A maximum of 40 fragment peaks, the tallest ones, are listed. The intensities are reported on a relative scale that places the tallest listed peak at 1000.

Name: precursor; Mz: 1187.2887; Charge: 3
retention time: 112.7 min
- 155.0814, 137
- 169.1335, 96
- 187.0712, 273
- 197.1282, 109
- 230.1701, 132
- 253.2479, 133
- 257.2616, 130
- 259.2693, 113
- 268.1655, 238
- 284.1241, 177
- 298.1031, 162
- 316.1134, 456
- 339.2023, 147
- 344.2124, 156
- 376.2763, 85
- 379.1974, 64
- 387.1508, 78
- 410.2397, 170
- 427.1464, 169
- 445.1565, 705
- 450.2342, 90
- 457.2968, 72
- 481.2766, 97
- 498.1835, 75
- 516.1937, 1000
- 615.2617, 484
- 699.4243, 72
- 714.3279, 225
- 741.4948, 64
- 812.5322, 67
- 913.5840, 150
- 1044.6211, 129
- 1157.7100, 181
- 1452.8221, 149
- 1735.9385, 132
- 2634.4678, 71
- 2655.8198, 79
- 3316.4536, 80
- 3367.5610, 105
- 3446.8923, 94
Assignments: 741.4948 [y6], 812.5322 [y7], 913.5840 [y8], 457.2968 [y8^2], 1044.6211 [y9], 1157.7100 [y10], 187.0712 [b2], 316.1134 [b3], 445.1565 [b4], 516.1937 [b5], 615.2617 [b6], 714.3279 [b7], 1452.8221 [y13-64], 1735.9385 [y16-64], 298.1031 [b3-18], 427.1464 [b4-18], 498.1835 [b5-18], 155.0814 [PG internal], 169.1335 [PV-28 internal], 197.1282 [PV internal], 268.1655 [PVA internal], 284.1241 [PGE internal], 339.2023 [PVAA internal], 387.1508 [GEEA internal], 410.2397 [PVAAA internal], 481.2766 [PVAAAA internal]
Proposed peptide: (+42.01)-SGEEAVVVAEPVAAAAPGIPGEPM(+15.99)DIMTALQLVLR (confidence 0.90)
Monoisotopic mass: 3558.8314 Da
Mass error: +3.6 ppm
Cleavages seen: 11 of 34
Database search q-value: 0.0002
Protein match: 40S ribosomal protein S12 (KIW84_076957, A0A9D4VXW5)
Residues: 2-36
Measured neutral mass: 3558.844 Da
Residues whose order the peaks leave open: S1-G2, V8-D25, L30-R35

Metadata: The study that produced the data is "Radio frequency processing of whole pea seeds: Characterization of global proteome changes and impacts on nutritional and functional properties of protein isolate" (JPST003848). Organism of origin: Lathyrus oleraceus subsp. oleraceus. Conditions of this sample: material: seed protein isolate. Digestion of the proteins employed trypsin. The instrument was Q Exactive.